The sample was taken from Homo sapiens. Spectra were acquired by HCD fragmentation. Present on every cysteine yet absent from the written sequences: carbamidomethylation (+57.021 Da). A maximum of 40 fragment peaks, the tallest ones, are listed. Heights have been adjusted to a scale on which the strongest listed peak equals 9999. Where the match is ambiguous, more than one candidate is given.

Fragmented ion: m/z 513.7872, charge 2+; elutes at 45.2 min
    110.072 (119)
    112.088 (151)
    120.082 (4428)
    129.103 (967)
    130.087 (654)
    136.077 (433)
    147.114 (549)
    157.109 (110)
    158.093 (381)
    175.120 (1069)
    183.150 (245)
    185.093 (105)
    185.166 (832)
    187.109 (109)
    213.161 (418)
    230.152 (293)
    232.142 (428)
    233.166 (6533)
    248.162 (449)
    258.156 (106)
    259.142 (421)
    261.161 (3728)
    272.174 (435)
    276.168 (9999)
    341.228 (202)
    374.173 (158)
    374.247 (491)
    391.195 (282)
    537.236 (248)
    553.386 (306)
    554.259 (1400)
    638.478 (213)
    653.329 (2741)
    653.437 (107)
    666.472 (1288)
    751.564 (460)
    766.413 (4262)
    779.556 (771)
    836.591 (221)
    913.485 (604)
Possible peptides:
- IFIVYDTR [99%]
Molecular formula: C49H75N11O13; Precursor error: +5.1 ppm; Intensity explained: 83%; From protein: Protein-glutamine gamma-glutamyltransferase 4 (TGM4, P49221); Protein's organism: Homo sapiens; Precursor neutral mass: 1025.560 Da
Matched peaks:
y1 175.120
y2 276.168
y3 391.195
y4 554.259
y5 653.329
y6 766.413
y7 913.485
b2 261.161
b3 374.247
y1-H2O 157.109
y1-NH3 158.093
y2-H2O 258.156
y2-NH3 259.142
y3-NH3 374.173
y4-NH3 537.236
a2 233.166
int(IV-CO) 185.166
int(IV) 213.161
imm(R-NH3) 112.088
imm(F) 120.082
imm(Y) 136.077